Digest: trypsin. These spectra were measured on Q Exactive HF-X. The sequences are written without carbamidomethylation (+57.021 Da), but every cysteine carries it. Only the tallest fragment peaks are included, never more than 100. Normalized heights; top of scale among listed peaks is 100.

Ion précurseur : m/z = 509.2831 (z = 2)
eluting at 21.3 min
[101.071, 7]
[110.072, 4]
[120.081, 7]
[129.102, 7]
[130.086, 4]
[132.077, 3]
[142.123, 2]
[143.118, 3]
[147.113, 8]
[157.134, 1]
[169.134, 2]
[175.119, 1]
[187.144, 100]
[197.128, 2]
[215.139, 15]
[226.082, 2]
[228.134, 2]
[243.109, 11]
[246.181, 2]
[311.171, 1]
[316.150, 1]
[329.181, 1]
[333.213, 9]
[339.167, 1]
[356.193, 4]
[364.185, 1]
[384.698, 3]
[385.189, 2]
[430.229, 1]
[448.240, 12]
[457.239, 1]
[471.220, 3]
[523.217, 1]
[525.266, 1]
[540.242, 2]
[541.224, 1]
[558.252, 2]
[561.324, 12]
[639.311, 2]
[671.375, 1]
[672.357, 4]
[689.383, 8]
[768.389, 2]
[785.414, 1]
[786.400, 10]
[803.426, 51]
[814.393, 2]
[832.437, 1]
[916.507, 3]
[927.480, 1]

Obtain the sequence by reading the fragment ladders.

The 2+ precursor at m/z 509.2831 corresponds to a neutral mass of 1016.552 Da.

From a start of water plus a proton (19.018), the y ions read from the C-terminal end:
y1 147.113: +128.095 = K
y2 246.181: +99.068 = V
y3 333.213: +87.032 = S
y4 448.240: +115.027 = D
y5 561.324: +113.084 = L/I
y6 689.383: +128.059 = Q
y7 803.426: +114.043 = N
y8 916.507: +113.081 = L/I
How far from the last y ion to MH+? 101.05 = T

Reading from the N-terminal end, the b series starts at a proton (1.007):
b2 215.139: +214.132 = a gap, perhaps L/I + T
b3 329.181: +114.042 = N
b4 457.239: +128.058 = Q

The matching peptide is TLNQIDSVK; 1016.550 Da is its calculated mass. The steps do not tell L from I, so the letters chosen there are not shown by the ladders.

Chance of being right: 0.99
Interpreted peaks:
m/z 101.071: imm(Q)
m/z 129.102: y1-H2O
m/z 130.086: y1-NH3
m/z 147.113: y1
m/z 187.144: a2
m/z 197.128: b2-H2O
m/z 215.139: b2
m/z 228.134: internal-LN
m/z 243.109: internal-NQ
m/z 246.181: y2
m/z 311.171: b3-H2O
m/z 316.150: internal-IDS
m/z 329.181: b3
m/z 333.213: y3
m/z 356.193: internal-LNQ
m/z 430.229: y4-H2O
m/z 448.240: y4
m/z 457.239: b4
m/z 471.220: internal-NQID
m/z 561.324: y5
m/z 671.375: y6-H2O
m/z 672.357: y6-NH3
m/z 689.383: y6
m/z 785.414: y7-H2O
m/z 786.400: y7-NH3
m/z 803.426: y7
m/z 916.507: y8